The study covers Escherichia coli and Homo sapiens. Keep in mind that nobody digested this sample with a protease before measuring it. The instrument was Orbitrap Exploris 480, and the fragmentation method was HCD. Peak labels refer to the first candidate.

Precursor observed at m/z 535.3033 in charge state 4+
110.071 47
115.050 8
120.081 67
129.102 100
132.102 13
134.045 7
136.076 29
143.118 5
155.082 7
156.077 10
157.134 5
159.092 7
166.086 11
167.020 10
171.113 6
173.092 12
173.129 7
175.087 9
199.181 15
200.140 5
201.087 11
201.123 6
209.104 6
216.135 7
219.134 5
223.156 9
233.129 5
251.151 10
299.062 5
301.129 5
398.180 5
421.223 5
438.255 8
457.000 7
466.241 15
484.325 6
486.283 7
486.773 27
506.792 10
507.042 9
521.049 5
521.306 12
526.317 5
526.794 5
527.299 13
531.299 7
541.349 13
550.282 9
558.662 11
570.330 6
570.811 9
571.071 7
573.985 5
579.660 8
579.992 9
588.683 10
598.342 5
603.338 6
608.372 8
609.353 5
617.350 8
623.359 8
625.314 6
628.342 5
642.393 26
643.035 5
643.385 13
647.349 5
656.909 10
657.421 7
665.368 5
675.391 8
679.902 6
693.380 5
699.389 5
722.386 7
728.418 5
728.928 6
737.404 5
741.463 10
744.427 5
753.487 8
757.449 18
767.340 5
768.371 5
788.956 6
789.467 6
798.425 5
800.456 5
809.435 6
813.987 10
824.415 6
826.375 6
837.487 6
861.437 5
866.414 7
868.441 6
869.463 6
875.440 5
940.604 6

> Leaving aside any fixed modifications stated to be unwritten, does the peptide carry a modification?
Negative.

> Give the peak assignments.
y4	484.33
y5 +G	541.35
y6 +T	642.39
y7 +V	741.46
y9 +AK	940.60
y11++ +FK	608.37
y12++ +P	656.91
y14++ +GS	728.93
y14+++	486.28
y15++ +G	757.45
y16++ +I	813.99
y17+++ +H	588.68
y18+++ +Y	643.04
y19+++ +P	675.39
y19++++	506.79
y20++++ +G	521.05
b2 +GG	115.05
b6	625.31
b9 +GGS	826.38
internal-PYH	398.18
Imm-H	110.07
Imm-F	120.08
Imm-Y	136.08
y19++++ M+1	507.04

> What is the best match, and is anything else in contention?
  GGPYHIGGSPFKAKVTGPRLV, probability 0.99